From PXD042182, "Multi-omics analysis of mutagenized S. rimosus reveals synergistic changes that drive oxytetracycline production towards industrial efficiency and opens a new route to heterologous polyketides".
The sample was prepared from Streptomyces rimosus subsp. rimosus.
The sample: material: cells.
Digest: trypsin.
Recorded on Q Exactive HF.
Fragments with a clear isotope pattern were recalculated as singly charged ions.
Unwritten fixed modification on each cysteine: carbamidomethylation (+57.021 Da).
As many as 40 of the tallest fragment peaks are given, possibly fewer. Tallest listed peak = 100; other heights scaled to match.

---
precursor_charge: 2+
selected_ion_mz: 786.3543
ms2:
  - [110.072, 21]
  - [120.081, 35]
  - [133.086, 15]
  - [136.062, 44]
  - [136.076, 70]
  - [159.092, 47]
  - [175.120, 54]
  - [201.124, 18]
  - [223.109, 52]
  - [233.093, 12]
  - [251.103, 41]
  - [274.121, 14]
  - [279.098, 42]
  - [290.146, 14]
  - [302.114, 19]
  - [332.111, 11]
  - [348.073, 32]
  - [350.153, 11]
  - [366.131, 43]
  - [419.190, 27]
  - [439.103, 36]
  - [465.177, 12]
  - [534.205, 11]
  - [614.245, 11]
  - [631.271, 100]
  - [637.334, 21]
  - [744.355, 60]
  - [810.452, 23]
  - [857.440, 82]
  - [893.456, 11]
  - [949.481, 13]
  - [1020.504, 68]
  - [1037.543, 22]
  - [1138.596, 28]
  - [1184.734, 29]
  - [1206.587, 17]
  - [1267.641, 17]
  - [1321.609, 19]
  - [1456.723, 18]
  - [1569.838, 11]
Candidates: {"SYDWYLLPDEDR": 0.99}
Formula: C72H98N16O24; Calculated mass: 1570.6940 Da; Mass error: +0.0 ppm; Matched intensity: 67%; Cleavages seen: 9 of 11; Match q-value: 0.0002; Taxon: Streptomyces rimosus
Peak labels:
  136.076 immonium Y
  159.092 immonium W
  175.120 y1
  223.109 a2
  233.093 b2-H2O
  251.103 b2
  274.121 int(DW-CO)
  279.098 int(YD)
  290.146 y2
  302.114 int(DW)
  350.153 int(WY)
  366.131 b3
  419.190 y3
  465.177 int(YDW)
  534.205 b4-H2O
  614.245 y5-NH3
  631.271 y5
  744.355 y6
  857.440 y7
  1020.504 y8
  1206.587 y9
  1321.609 y10